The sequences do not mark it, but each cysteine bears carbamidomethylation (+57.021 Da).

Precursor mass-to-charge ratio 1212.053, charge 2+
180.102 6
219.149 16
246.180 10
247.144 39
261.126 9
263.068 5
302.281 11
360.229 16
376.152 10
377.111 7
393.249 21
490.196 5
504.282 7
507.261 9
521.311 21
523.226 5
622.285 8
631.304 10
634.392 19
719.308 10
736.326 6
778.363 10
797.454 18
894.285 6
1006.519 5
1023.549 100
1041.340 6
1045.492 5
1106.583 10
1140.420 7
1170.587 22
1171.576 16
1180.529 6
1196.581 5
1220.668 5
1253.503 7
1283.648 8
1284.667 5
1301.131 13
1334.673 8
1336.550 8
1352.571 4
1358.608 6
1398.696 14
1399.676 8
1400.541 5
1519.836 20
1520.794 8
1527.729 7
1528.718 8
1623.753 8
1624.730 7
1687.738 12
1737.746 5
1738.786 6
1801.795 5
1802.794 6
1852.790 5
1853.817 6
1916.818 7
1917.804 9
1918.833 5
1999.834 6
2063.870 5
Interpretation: VFIM[+15.9949]DNCEDLM[+15.9949]PEYLQFVK
P(correct): 99%
Competing matches: none found
Mods: oxidation on M4 and oxidation on M11
Elemental formula: C108H163N23O34S3
Matched intensity: 68%
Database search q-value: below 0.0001
Taxon: Ectocarpus siliculosus
Measured neutral mass: 2422.091 Da
Order not shown by the fragments: V1-F2, P12-E13, V18-K19
Matched peaks: 219.149 is a_2 | 246.180 is y_2 | 247.144 is b_2 | 261.126 is IM[+15.9949] internal | 263.068 is M[+15.9949]D internal | 360.229 is b_3 | 376.152 is IM[+15.9949]D internal | 377.111 is M[+15.9949]DN internal | 393.249 is y_3 | 490.196 is IM[+15.9949]DN internal | 504.282 is y_4-NH3 | 507.261 is b_4 | 521.311 is y_4 | 622.285 is b_5 | 631.304 is PEYLQ internal | 634.392 is y_5 | 719.308 is b_6-NH3 | 736.326 is b_6 | 797.454 is y_6 | 1006.519 is y_8-NH3 | 1023.549 is y_8 | 1106.583 is y_9-CH4SO | 1140.420 is b_9 | 1170.587 is y_9 | 1253.503 is b_10 | 1283.648 is y_10 | 1336.550 is b_11-CH4SO | 1398.696 is y_11 | 1400.541 is b_11 | 1527.729 is y_12 | 1687.738 is y_13 | 1801.795 is y_14 | 1802.794 is y_14 isotope | 1916.818 is y_15 | 2063.870 is y_16

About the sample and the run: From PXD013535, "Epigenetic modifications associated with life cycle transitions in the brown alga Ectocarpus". The sample comes from Ectocarpus siliculosus. Sample details: strain: Ec32; material: histones from isolated nuclei; extract: acid-extracted histones, SDS-PAGE gel band, protease digest. Proteolysis was carried out with trypsin. Instrument and fragmentation method: Q Exactive HF-X, HCD.